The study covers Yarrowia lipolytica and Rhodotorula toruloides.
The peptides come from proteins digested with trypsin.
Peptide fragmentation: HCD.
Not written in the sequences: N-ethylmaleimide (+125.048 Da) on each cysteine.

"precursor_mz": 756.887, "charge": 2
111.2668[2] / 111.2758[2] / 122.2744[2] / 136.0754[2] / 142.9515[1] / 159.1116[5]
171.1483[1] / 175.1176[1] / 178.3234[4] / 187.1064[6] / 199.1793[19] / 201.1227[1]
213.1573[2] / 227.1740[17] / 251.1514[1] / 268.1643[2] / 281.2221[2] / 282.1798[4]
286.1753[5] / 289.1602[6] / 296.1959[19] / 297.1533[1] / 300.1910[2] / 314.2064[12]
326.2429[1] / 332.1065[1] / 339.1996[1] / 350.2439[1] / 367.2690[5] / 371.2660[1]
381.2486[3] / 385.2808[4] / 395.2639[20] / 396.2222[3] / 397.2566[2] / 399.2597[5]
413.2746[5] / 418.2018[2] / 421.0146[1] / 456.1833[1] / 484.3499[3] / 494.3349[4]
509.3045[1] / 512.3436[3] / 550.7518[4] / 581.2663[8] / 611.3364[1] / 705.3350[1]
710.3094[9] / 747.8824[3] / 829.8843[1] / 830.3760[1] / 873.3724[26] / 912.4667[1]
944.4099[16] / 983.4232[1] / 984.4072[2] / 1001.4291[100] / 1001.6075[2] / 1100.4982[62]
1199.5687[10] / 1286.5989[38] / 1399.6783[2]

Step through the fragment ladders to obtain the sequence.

The 2+ precursor at m/z 756.887 corresponds to a neutral mass of 1511.759 Da.

Beginning at water plus a proton (19.018), read the y ions from the C-terminus:
y1 175.1176: +156.0998 = R
y 289.1602: +114.0426 = possibly N, or G + G
y 418.2018: +129.0416 = E
y 581.2663: +163.0645 = Y
y 710.3094: +129.0431 = E
y 873.3724: +163.0630 = Y
y 944.4099: +71.0375 = A
y 1001.4291: +57.0192 = G
y 1100.4982: +99.0691 = V
y 1199.5687: +99.0705 = V
y 1286.5989: +87.0302 = S
y 1399.6783: +113.0794 = L/I
Last y ion to whole peptide (MH+): 113.09 = L/I

For the b series, read from the N-terminus and start from a proton (1.007):
b2 227.1740: +226.1667 = possibly L/I + L/I
b3 314.2064: +87.0324 = S
b4 413.2746: +99.0682 = V
b5 512.3436: +99.0690 = V

Combined: LLSVVGAYEYE{114.0426}R. These steps give only the mass of each gap. L is written for L/I.

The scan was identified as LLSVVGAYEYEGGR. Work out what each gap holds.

114.0426: GG, 114.043 by calculation
The peptide's calculated mass is 1511.762 Da.

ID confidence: 0.99
Annotated peaks:
- 136.0754: Y immonium
- 159.1116: internal SV-CO
- 175.1176: y1
- 187.1064: internal SV
- 199.1793: a2
- 201.1227: internal LS
- 227.1740: b2
- 268.1643: internal SVV-H2O
- 282.1798: internal LSV-H2O
- 286.1753: internal SVV
- 289.1602: y3
- 296.1959: b3-H2O
- 300.1910: internal LSV
- 314.2064: b3
- 385.2808: a4
- 395.2639: b4-H2O
- 399.2597: internal LSVV
- 413.2746: b4
- 418.2018: y4
- 484.3499: a5
- 494.3349: b5-H2O
- 512.3436: b5
- 550.7518: y10(2+)
- 581.2663: y5
- 710.3094: y6
- 747.8824: precursor-H2O(2+)
- 873.3724: y7
- 944.4099: y8
- 983.4232: y9-H2O
- 984.4072: y9-NH3
- 1001.4291: y9
- 1100.4982: y10
- 1199.5687: y11
- 1286.5989: y12
- 1399.6783: y13